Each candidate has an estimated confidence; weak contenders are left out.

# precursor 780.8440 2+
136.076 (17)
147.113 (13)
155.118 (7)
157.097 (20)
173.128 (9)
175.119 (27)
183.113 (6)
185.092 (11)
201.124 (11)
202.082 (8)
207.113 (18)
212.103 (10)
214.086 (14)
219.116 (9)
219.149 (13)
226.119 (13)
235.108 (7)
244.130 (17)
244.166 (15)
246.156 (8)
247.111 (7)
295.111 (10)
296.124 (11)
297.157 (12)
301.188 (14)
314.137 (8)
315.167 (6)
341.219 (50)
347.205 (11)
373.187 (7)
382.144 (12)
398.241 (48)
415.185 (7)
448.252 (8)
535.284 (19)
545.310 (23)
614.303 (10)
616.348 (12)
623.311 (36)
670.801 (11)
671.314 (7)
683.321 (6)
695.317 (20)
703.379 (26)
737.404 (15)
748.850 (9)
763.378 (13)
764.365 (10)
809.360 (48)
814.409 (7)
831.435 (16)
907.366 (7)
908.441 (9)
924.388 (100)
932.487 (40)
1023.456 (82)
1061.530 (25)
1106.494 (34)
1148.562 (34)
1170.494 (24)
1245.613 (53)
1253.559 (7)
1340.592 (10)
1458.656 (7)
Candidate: GVSFM(ox)VDNC(cam)STTAR (confidence 99%)
Mods: oxidation on M5 and carbamidomethylation on C9 | Elemental formula: C62H101N19O24S2 | Error: +1.7 ppm | Matched intensity: 41% | Neutral mass: 1559.673 Da | Residues whose order the peaks leave open: G1-V2
Ions assigned: 175.119 (y1), 246.156 (y2), 347.205 (y3), 448.252 (y4), 535.284 (y5), 695.317 (y6), 809.360 (y7), 924.388 (y8), 1023.456 (y9), 1170.494 (y10), 157.097 (b2), 244.130 (b3), 907.366 (y8-NH3), 1106.494 (y10-CH4SO), 1253.559 (y11-CH4SO), 1340.592 (y12-CH4SO), 226.119 (b3-H2O), 373.187 (b4-H2O), 748.850 (prec-CH4SO²⁺), 382.144 (int. SFM(ox))

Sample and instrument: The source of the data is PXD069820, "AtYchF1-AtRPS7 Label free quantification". In terms of species, the sample is from Arabidopsis thaliana. Digestion of the proteins employed trypsin. Data were collected with HCD fragmentation on Orbitrap Fusion Lumos.